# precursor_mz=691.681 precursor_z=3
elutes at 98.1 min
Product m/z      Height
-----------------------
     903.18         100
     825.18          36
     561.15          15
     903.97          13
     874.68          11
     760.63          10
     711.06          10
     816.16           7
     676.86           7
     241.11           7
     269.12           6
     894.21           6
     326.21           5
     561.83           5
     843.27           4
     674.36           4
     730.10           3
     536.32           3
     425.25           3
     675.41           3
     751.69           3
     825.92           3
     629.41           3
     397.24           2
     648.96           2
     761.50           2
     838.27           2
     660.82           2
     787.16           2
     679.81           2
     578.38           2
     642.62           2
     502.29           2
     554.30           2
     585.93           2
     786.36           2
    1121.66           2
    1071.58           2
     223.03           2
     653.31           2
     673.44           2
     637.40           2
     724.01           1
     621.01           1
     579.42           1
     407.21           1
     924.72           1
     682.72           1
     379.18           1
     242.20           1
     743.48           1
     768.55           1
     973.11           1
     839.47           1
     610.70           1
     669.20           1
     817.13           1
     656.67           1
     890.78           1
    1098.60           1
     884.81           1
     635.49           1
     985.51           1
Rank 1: (+26)-ELGVEVYSVSTDTHFVHK
How sure: good, 85%
Modified residues: an acetaldehyde adduct on the N-terminus
Matched intensity: 59%
Backbone bonds with an ion: 6 of 17
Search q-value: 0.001
Protein: Alkyl hydroperoxide reductase C (ahpC, P80239)
Location: 63-80
Species: Bacillus subtilis
Neutral mass: 2072.021 Da
Order not fixed by the main ion series: E1-L2, S8-K18
What each peak is: a2 at 241.11 | b2 at 269.12 | b3 at 326.21 | a4 at 397.24 | b4 at 425.25 | y11 2+ at 629.41 | y12 2+ at 711.06 | y13 2+ at 760.63 | y14 2+ at 825.18 | y15 2+ at 874.68 | y16 2+ at 903.18

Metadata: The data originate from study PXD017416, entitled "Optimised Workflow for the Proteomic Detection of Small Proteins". The sample is from Bacillus subtilis subsp. subtilis str. 168. Recorded for this sample: strain: 168 trp+; material: cells; extract: trypsin digest; method: LTQ Orbitrap Elite, CID. The peptides come from proteins digested with trypsin. Fragmentation = CID. MS2 resolution: low (0.5 m/z tolerance).